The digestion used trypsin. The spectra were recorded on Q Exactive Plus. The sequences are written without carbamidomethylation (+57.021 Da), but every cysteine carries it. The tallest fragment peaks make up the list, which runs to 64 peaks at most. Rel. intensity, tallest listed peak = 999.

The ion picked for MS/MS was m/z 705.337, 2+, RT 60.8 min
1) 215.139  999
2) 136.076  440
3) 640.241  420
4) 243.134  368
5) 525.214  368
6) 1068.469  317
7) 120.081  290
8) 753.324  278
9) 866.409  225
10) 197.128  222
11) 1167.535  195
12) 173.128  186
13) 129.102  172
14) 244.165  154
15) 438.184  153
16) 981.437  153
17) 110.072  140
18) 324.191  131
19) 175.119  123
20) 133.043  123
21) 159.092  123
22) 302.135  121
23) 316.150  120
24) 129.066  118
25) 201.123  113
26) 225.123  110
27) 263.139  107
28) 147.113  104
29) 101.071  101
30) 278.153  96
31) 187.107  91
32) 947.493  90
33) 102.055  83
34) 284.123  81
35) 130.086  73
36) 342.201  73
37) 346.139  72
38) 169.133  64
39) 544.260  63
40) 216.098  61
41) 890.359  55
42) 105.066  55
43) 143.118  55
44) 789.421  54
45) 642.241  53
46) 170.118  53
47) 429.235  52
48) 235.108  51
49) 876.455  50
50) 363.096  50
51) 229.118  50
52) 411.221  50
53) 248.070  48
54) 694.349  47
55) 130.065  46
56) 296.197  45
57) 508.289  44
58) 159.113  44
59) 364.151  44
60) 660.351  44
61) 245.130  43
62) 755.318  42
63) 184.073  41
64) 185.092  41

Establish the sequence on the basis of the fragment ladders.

Precursor at m/z 705.337 and 2+, hence neutral mass 1408.659 Da.

y ladder as read from the C-terminus, with water plus a proton (19.018) as the base:
y1 147.113: +128.095 = K
y2 278.153: +131.040 = M
y3 438.184: +160.031 = C(+57.02)
y4 525.214: +87.030 = S
y5 640.241: +115.027 = D
y6 753.324: +113.083 = L/I
y7 866.409: +113.085 = L/I
y8 981.437: +115.028 = D
y9 1068.469: +87.032 = S
y10 1167.535: +99.066 = V
Subtract the last y ion from the whole peptide (MH+): 242.13 = tentatively E + L/I, or K + N, order unknown

b series, reading in from the N-terminus, initial value a proton (1.007):
b2 243.134: +242.127 = tentatively E + L/I, or K + N, order unknown
b3 342.201: +99.067 = V
b4 429.235: +87.034 = S
b5 544.260: +115.025 = D

Partial sequence: [242.127 Da]VSDLLDSCMK. L stands for leucine or isoleucine, which have the same mass.

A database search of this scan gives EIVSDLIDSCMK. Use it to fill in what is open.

- EI: calculated 242.127, observed 242.127
The peptide's calculated mass is 1408.658 Da.

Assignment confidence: confident, 99%
Peak identities: 102.055 [a1+] | 129.102 [y1-H2O+] | 130.086 [y1-NH3+] | 133.043 [imm. C(cam)] | 147.113 [y1+] | 159.113 [internal-VS-CO] | 187.107 [internal-VS] | 201.123 [internal-DL-CO] | 215.139 [a2+] | 225.123 [b2-H2O+] | 229.118 [internal-DL] | 243.134 [b2+] | 248.070 [internal-SC] | 278.153 [y2+] | 284.123 [internal-VSD-H2O] | 302.135 [internal-VSD] | 316.150 [internal-SDL] | 324.191 [b3-H2O+] | 342.201 [b3+] | 363.096 [internal-DSC] | 411.221 [b4-H2O+] | 429.235 [b4+] | 438.184 [y3+] | 525.214 [y4+] | 544.260 [b5+] | 640.241 [y5+] | 753.324 [y6+] | 866.409 [y7+] | 981.437 [y8+] | 1068.469 [y9+] | 1167.535 [y10+]